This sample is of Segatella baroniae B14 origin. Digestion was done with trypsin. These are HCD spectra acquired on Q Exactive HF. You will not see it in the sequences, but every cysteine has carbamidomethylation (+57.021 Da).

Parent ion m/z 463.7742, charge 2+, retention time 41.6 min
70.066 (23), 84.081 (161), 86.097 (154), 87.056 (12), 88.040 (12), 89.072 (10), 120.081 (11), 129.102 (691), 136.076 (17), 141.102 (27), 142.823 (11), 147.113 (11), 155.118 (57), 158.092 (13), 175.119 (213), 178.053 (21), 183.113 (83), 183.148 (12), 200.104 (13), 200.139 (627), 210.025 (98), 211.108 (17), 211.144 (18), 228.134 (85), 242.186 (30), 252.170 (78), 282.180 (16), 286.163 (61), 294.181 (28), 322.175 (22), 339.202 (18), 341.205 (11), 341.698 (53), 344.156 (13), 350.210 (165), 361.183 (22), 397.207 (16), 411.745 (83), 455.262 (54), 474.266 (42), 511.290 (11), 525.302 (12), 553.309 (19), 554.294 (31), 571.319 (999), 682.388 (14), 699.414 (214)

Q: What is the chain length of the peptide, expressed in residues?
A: A total of 8 residues.

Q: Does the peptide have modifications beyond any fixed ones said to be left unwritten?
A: Nope.

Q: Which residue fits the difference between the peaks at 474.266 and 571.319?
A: The difference is 97.053, which corresponds to proline (P), residue mass 97.053.

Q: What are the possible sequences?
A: NIKPLADR - 99%

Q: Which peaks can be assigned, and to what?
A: 571.319 -> y(5) | 200.139 -> a(2) | 699.414 -> y(6) | 175.119 -> y(1) | 350.210 -> y(6)++ | 84.081 -> immonium K-NH3 | 86.097 -> immonium L/I | 228.134 -> b(2) | 286.163 -> y(5)++ | 455.262 -> p-NH3++ | 341.698 -> y(6)-NH3++ | 474.266 -> y(4) | 554.294 -> y(5)-NH3 | 242.186 -> IK internal | 70.066 -> immonium P | 361.183 -> y(3) | 553.309 -> y(5)-H2O | 339.202 -> b(3)-NH3 | 211.144 -> PL internal | 211.108 -> b(2)-NH3 | 397.207 -> PLAD internal | 282.180 -> PLA internal | 682.388 -> y(6)-NH3 | 344.156 -> y(3)-NH3 | 158.092 -> y(1)-NH3 | 183.148 -> PL-CO internal | 87.056 -> a(1) | 88.040 -> immonium D | 341.205 -> y(6)-H2O++

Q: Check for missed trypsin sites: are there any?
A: None present.